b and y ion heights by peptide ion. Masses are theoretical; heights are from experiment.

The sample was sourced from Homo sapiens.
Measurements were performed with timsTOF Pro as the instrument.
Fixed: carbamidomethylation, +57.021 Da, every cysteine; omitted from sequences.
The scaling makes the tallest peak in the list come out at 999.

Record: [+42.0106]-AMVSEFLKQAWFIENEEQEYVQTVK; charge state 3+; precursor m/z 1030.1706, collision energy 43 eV
344.164 351 <b3+>
347.229 797 <y3+>
431.196 959 <b4+>
560.238 635 <b5+>
562.285 378 <y9++>
574.294 540 <b10++>
574.356 580 <y5+>
667.334 999 <b11++>
737.419 554 <y6+>
820.391 472 <b7+>
866.462 432 <y7+>
1123.563 297 <y9+>
1147.582 486 <b10+>
1252.606 716 <y10+>
1366.649 486 <y11+>
1373.174 364 <y22++>
1480.729 270 <b12+>
1495.691 351 <y12+>
1593.813 351 <b13+>

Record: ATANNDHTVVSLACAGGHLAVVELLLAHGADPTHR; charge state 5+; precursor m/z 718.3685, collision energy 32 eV
312.178 507 <y2+>
510.278 608 <y4+>
512.246 825 <b10++>
587.242 362 <b6+>
753.364 434 <y7+>
849.968 999 <y16++>
890.423 130 <y8+>
961.460 362 <y9+>
1032.061 130 <y20++>
1067.579 348 <y21++>
1144.558 825 <b23++>

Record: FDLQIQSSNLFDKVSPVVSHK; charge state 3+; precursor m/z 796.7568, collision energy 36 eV
263.103 999 <b2+>
371.204 289 <y3+>
376.187 662 <b3+>
470.272 457 <y4+>
504.245 686 <b4+>
548.311 759 <y10++>
617.329 662 <b5+>
621.846 650 <y11++>
666.393 554 <y6+>
753.425 566 <y7+>
778.925 927 <y14++>
822.441 433 <y15++>
832.420 229 <b7+>
852.494 349 <y8+>
886.471 518 <y16++>
919.452 108 <b8+>
943.013 108 <y17++>
980.589 409 <y9+>
1007.042 541 <y18++>
1009.533 457 <b18++>
1063.584 108 <y19++>
1095.616 457 <y10+>
1121.579 253 <b20++>
1146.579 349 <b10+>
1242.684 229 <y11+>
1293.647 421 <b11+>
1408.674 554 <b12+>

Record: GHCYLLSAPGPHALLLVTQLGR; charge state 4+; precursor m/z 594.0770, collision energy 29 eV
345.224 153 <y3+>
355.118 153 <b3+>
473.283 361 <y4+>
518.182 347 <b4+>
574.331 999 <y5+>
610.877 319 <y11++>
631.266 201 <b5+>
645.806 257 <b12++>
673.399 250 <y6+>
681.325 534 <b13++>
687.914 506 <y13++>
736.441 194 <y14++>
737.867 340 <b14++>
744.350 146 <b6+>
786.483 139 <y7+>
794.409 153 <b15++>
850.951 229 <b16++>
899.567 229 <y8+>
902.419 541 <b8+>
1012.651 215 <y9+>
1374.822 340 <y13+>

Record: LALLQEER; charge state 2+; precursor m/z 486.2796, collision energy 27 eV
304.162 227 <y2+>
433.204 204 <y3+>
561.263 431 <y4+>
674.347 795 <y5+>
787.431 999 <y6+>
797.440 545 <b7+>
858.468 976 <y7+>